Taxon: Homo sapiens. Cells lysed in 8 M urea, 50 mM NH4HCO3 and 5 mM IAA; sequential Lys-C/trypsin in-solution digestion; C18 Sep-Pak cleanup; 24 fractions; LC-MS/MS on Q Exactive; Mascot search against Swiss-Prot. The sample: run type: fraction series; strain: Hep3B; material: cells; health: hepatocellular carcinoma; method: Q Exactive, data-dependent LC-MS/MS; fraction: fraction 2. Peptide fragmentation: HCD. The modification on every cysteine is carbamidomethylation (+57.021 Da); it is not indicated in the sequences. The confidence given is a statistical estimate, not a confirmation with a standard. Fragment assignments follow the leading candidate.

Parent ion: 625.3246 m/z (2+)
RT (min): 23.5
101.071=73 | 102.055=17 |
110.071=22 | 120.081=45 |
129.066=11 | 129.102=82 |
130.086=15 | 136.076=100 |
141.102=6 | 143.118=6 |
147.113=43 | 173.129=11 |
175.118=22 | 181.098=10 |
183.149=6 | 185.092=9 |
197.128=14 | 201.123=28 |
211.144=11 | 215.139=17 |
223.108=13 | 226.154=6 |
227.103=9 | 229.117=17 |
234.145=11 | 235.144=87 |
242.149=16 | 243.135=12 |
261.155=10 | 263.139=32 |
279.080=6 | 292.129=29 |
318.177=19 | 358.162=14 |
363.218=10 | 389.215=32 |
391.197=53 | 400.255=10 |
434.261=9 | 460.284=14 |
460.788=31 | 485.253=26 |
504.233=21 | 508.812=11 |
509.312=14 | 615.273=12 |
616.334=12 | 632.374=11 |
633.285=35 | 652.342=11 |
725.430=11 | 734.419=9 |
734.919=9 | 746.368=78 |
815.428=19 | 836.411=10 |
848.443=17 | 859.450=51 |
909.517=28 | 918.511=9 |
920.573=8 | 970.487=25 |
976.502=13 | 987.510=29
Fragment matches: immonium Y at 136.08; a2+ at 235.14; y1-H2O+ at 129.10; y7+ at 746.37; immonium Q at 101.07; b3+ at 391.20; y8+ at 859.45; y1+ at 147.11; y6+ at 633.29; b2+ at 263.14; y4+ at 389.22; internal YQ at 292.13; y9+ at 987.51; y9-H2O++ at 485.25; y9-NH3+ at 970.49; y3+ at 318.18; internal IE-CO at 215.14; immonium E at 102.06; internal QI at 242.15; y1-NH3+ at 130.09; internal IED at 358.16; y6-H2O+ at 615.27; internal IE at 243.14; internal AG at 129.07; y2+ at 261.16
Best match: VYQIIEDAGNK 99%
Molecular formula: C55H88N14O19
Monoisotopic mass: 1248.6350 Da
Intensity explained: 63%
Bonds covered: 8 of 10
Protein: DNA-directed RNA polymerase III subunit RPC6 (POLR3F, Q9H1D9)
Organism: Homo sapiens
Order not shown by the fragments: V1-Y2, E6-D7